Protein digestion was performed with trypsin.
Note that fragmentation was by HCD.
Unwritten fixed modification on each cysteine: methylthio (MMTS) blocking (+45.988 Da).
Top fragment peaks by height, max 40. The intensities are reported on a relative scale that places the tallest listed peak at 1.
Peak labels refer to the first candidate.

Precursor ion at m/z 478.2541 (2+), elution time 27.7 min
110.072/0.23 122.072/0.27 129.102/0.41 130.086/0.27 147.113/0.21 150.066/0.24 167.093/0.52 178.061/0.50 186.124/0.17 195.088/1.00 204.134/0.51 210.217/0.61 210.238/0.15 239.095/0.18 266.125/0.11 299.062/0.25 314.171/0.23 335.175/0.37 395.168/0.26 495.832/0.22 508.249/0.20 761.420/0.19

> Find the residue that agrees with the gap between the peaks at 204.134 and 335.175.
Peak-to-peak difference 131.041; matches methionine (M), residue mass 131.040.

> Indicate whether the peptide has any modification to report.
The answer is no.

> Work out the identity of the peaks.
ion	m/z
y1	147.113
y2	204.134
y3	335.175
y7	761.420
b2	195.088
b3	266.125
b4	395.168
b5	508.249
y1-18	129.102
y1-17	130.086
y2-18	186.124
a2	167.093
int(AEI)	314.171
imm. H	110.072

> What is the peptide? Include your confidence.
GHAEILMGK
Est. probability: 99%

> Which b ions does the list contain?
b2, b3, b4 and b5.

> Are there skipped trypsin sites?
There are none.

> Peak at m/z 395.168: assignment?
Ion: b4. m/z: 395.168. Corresponds to the first 4 residues (GHAE), charge 1+.

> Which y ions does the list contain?
y1, y2, y3 and y7.